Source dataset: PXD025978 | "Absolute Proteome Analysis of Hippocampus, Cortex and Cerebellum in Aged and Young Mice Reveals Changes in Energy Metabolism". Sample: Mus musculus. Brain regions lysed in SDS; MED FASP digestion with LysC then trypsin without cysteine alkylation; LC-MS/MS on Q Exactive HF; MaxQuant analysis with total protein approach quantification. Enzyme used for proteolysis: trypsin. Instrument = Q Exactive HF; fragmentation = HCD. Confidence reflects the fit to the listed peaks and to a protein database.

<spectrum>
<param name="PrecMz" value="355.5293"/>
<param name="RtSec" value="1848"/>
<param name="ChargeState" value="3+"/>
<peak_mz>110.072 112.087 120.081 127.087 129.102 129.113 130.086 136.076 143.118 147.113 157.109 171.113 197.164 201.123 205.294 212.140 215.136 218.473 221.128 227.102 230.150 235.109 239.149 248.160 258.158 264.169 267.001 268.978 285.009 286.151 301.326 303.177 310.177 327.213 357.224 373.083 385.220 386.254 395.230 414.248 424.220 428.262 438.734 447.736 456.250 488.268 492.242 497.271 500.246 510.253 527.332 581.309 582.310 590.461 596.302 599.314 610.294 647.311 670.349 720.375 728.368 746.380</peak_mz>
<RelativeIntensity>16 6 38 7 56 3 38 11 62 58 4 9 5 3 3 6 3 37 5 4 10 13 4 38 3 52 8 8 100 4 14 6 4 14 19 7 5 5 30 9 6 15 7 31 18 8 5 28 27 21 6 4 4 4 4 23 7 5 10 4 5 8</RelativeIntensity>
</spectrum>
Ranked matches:
1. AVREVDFTK [0.99]
Modifications: none; Precursor error: -0.1 ppm; Matched intensity: 56%; Backbone bonds with an ion: 8 of 8; Taxon: Mus musculus; Observed mass: 1063.566 Da
Fragment assignments: 143.118 a2, 147.113 y1, 129.102 y1-H2O, 120.081 F immonium, 130.086 y1-NH3, 248.160 y2, 447.736 y7++, 395.230 y3, 497.271 y8++, 500.246 int(REVD), 510.253 y4, 456.250 b4, 428.262 a4, 327.213 b3, 230.150 y2-H2O, 670.349 b6, 171.113 b2, 488.268 y8-H2O++, 438.734 y7-H2O++, 112.087 R-NH3 immonium, 385.220 int(VRE), 492.242 y4-H2O, 286.151 int(RE), 258.158 int(RE-CO), 129.113 R immonium